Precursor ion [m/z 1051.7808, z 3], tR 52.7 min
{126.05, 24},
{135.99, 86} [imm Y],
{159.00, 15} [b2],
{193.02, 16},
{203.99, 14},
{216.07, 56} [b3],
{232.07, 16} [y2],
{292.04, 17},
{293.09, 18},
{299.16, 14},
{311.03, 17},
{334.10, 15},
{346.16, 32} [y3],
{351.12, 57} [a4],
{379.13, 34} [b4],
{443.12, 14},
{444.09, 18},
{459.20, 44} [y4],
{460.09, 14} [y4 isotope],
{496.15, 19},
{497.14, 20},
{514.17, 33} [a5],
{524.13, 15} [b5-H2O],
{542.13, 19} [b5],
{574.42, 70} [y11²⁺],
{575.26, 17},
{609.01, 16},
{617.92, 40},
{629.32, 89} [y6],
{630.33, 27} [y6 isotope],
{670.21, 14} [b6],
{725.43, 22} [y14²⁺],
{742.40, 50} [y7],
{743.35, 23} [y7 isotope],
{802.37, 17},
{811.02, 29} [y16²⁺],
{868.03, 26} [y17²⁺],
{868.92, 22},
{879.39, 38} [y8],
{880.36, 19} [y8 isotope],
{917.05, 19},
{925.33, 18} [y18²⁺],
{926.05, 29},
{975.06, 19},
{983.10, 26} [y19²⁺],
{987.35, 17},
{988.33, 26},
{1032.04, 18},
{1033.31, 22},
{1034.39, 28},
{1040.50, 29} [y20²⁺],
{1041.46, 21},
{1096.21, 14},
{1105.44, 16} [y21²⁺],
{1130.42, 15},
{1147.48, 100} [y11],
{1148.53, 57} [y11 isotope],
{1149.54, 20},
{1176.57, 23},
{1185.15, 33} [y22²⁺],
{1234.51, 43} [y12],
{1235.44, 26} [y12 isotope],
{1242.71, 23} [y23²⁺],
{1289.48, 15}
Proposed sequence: TGGYYQDC(+57.02)EDDDNGNSQSPGNHLGIINGR
P(correct): 99%
Elemental formula: C127H189N41O52S
Theoretical neutral mass: 3152.3126 Da
Explained intensity: 67%
Observed mass: 3152.321 Da
Order not fixed by the main ion series: T1-G2, G14-N15, S16-Q17, P19-N21, G24-I25, G28-R29

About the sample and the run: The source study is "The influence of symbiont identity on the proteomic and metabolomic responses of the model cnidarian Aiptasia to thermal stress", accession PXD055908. The specimen is from Exaiptasia diaphana. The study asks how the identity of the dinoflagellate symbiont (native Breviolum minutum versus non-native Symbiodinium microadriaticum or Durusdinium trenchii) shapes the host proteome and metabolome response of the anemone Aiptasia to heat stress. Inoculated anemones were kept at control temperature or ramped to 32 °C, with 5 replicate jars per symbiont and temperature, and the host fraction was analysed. The digesting enzyme was trypsin. Tandem mass spectra were obtained on Orbitrap Fusion Lumos by means of HCD fragmentation. Expect fragment mass errors of up to 0.5 m/z.